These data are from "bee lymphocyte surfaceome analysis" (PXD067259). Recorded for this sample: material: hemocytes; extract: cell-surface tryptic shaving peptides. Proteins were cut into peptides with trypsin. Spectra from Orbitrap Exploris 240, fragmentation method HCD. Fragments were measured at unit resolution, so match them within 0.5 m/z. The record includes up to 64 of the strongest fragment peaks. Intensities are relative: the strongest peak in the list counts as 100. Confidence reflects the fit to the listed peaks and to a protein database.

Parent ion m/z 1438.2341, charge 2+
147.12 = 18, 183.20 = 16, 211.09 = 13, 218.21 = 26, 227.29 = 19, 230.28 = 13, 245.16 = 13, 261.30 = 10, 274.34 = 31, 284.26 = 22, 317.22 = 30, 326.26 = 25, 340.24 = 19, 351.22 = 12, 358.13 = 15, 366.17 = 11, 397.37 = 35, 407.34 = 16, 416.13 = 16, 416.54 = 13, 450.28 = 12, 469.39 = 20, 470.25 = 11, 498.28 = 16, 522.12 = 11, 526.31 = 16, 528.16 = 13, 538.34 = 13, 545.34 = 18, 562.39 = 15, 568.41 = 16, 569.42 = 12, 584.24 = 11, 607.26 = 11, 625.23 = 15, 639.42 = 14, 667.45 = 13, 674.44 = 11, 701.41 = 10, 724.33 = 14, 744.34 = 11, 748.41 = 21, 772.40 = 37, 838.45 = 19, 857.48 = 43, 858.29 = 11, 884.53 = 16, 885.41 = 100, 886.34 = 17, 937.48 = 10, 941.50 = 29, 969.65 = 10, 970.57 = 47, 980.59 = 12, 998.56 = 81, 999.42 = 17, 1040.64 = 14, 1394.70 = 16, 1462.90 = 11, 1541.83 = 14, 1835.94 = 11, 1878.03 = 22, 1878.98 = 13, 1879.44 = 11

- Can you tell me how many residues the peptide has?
  A total of 26 residues.

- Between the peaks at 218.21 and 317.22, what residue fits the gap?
  Delta = 99.01; match: valine (V) (residue mass 99.07).

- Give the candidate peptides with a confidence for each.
  * ILAGDYDHLPEVAFYMVGPIEEVVAK	99%

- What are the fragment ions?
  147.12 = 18 [y1], 183.20 = 16 [none], 211.09 = 13 [none], 218.21 = 26 [y2], 227.29 = 19 [b2], 230.28 = 13 [none], 245.16 = 13 [none], 261.30 = 10 [none], 274.34 = 31 [none], 284.26 = 22 [none], 317.22 = 30 [y3], 326.26 = 25 [none], 340.24 = 19 [none], 351.22 = 12 [none], 358.13 = 15 [none], 366.17 = 11 [none], 397.37 = 35 [none], 407.34 = 16 [none], 416.13 = 16 [none], 416.54 = 13 [none], 450.28 = 12 [none], 469.39 = 20 [none], 470.25 = 11 [b5], 498.28 = 16 [none], 522.12 = 11 [none], 526.31 = 16 [none], 528.16 = 13 [none], 538.34 = 13 [none], 545.34 = 18 [y5], 562.39 = 15 [none], 568.41 = 16 [none], 569.42 = 12 [none], 584.24 = 11 [none], 607.26 = 11 [none], 625.23 = 15 [none], 639.42 = 14 [none], 667.45 = 13 [none], 674.44 = 11 [y6], 701.41 = 10 [none], 724.33 = 14 [none], 744.34 = 11 [none], 748.41 = 21 [b7], 772.40 = 37 [none], 838.45 = 19 [none], 857.48 = 43 [a8], 858.29 = 11 [none], 884.53 = 16 [y8], 885.41 = 100 [b8], 886.34 = 17 [b8 isotope], 937.48 = 10 [none], 941.50 = 29 [y9], 969.65 = 10 [none], 970.57 = 47 [a9], 980.59 = 12 [b9-H2O], 998.56 = 81 [b9], 999.42 = 17 [b9 isotope], 1040.64 = 14 [y10], 1394.70 = 16 [b13], 1462.90 = 11 [none], 1541.83 = 14 [b14], 1835.94 = 11 [b16], 1878.03 = 22 [y17], 1878.98 = 13 [y17 isotope], 1879.44 = 11 [none]

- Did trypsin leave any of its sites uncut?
  There are none.

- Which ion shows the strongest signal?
  m/z 885.41 is b8: the first 8 residues (ILAGDYDH), charge 1+.

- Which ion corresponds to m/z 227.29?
  m/z 227.29 is b2: the first 2 residues (IL), charge 1+.